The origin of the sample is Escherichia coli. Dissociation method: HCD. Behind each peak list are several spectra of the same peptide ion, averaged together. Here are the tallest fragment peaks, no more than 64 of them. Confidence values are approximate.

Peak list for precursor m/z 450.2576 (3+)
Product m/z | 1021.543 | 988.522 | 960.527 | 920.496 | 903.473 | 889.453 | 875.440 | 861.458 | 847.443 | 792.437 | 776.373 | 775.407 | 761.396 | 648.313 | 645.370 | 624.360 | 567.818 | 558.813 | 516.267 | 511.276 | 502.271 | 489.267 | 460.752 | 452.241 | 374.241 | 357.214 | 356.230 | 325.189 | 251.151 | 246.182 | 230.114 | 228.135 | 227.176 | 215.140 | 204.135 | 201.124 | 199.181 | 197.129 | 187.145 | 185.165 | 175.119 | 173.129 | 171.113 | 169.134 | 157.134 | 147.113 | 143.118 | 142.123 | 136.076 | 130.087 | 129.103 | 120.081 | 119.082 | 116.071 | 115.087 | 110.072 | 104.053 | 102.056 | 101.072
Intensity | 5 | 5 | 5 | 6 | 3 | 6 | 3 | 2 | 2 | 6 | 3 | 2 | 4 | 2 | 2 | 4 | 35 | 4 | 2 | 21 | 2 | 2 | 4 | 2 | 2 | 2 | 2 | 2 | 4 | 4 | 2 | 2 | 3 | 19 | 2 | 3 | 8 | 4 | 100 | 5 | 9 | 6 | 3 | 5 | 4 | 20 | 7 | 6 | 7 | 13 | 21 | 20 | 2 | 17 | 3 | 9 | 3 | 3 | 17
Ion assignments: a2 (187.145); y9^2 (567.818); y1-18 (129.103); y8^2 (511.276); y1 (147.113); Imm-F (120.081); b2 (215.140); Imm-Q (101.072); y1-17 (130.087); internal LL-28 (199.181); y7 (920.496); y6 (792.437); y8 (1021.543); y7^2 (460.752); y10^2 (624.360); y2 (246.182); b2-18 (197.129); y9-18^2 (558.813); internal LL (227.176); y7-17 (903.473); y3-17 (357.214); y7-17^2 (452.241); y6-17 (775.407); internal TQ (230.114); y3 (374.241); y3-18 (356.230); y5 (645.370); internal QV (228.135); y4 (489.267); y8-18^2 (502.271)
Putative peptide: TLLTQFRDQVK (0.99)
PTMs: none | Chemical formula: C60H101N17O18 | Protein match: Biosynthetic arginine decarboxylase (speA, P21170) | Protein's organism: Escherichia coli